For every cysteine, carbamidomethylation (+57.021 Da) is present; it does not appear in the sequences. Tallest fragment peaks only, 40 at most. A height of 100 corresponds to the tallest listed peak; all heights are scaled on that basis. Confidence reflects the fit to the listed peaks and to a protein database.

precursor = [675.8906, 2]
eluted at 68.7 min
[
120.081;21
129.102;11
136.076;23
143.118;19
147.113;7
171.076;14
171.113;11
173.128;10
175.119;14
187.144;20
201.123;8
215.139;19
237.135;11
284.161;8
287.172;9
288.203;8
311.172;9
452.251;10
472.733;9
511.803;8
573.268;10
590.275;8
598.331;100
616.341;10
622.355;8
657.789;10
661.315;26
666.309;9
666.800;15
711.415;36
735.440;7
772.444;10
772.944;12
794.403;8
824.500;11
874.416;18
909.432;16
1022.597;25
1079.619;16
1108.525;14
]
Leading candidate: GLTGPTLLPGTPAR [confident, 99%]
PTMs: none | Calculated mass: 1349.7667 Da | Explained intensity: 49% | Bonds covered: 7 of 13 | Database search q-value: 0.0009 | Source protein: Peroxisomal bifunctional enzyme (EHHADH, Q08426) | Protein positions: 538-551 | Taxon: Homo sapiens | Precursor neutral mass: 1349.767 Da
Peak identities:
175.12 y1+
598.33 y6+
711.42 y7+
824.50 y8+
1022.60 y10+
511.80 y10++
1079.62 y11+
171.11 b2+
311.17 b4-H2O+
622.36 b7-H2O+
735.44 b8-H2O+
143.12 a2+
187.14 int. LT-CO
215.14 int. LT

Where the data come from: Sample: Homo sapiens. Digested with trypsin. Measured on Orbitrap Fusion Lumos (HCD).